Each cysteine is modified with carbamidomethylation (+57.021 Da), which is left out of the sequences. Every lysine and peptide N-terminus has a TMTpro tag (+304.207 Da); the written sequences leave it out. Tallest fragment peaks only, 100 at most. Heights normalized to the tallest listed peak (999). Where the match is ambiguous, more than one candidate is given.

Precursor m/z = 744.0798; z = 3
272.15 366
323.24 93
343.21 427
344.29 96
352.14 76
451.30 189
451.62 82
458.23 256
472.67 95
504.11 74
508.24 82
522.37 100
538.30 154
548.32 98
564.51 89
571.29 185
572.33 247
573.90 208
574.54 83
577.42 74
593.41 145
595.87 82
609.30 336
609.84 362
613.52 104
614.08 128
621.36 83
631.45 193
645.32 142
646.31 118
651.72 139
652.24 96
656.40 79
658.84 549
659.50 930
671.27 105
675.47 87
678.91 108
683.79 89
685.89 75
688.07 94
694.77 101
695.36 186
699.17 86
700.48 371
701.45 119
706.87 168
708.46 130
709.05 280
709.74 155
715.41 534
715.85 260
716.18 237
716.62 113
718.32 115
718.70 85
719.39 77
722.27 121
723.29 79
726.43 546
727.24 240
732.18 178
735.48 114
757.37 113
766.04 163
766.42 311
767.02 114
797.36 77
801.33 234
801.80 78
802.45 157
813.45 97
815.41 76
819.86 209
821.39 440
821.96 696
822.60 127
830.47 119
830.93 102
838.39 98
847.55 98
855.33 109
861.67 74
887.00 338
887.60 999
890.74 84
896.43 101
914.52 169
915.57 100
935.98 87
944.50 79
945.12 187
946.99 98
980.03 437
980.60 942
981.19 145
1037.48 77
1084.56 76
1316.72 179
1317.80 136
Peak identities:
m/z 658.84: b11 2+
m/z 715.41: b12 2+
m/z 821.39: b14-H2O 2+
m/z 980.03: b17 2+
m/z 343.21: y3
m/z 700.48: y6
m/z 272.15: y2
m/z 887.00: b15 2+
m/z 609.30: b10 2+
m/z 766.42: b13 2+
m/z 458.23: y4
m/z 801.33: y7
m/z 573.90: b9 2+
m/z 571.29: y5
m/z 1316.72: b11
m/z 914.52: y8
m/z 1317.80: b11 isotope
m/z 701.45: y6 isotope
m/z 830.47: b14 2+
m/z 896.43: y8-H2O
m/z 915.57: y8 isotope
m/z 1084.56: y10
m/z 815.41: b6-H2O
Match: GAVEATEIAAVLTELDAPR
Match confidence: fairly confident, 90%
PTMs: only the fixed ones | Monoisotopic mass: 2229.2177 Da | Matched intensity: 32% | Bonds covered: 9 of 18 | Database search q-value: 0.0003 | Protein: Regulatory protein (KY5_5463, A0A291QFJ9) | Taxon: Streptomyces formicae | Precursor neutral mass: 2229.218 Da | Residues the ladder does not order: G1-A9, P18-R19

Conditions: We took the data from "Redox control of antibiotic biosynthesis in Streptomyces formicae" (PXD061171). Species: Streptomyces formicae. Biomass from SFM agar (5 days, cellophane) lysed in SDS, chloroform/methanol precipitation, trypsin digestion in SDC, TMT16plex labelling, pooled, high-pH reversed-phase fractionation, LC-MS/MS on Orbitrap Eclipse. Recorded for this sample: material: whole-cell biomass; medium: SFM agar; time: 5 days growth. Digestion was done with trypsin. Spectra from Orbitrap Eclipse, fragmentation method CID. Fragment tolerance: 0.5 m/z.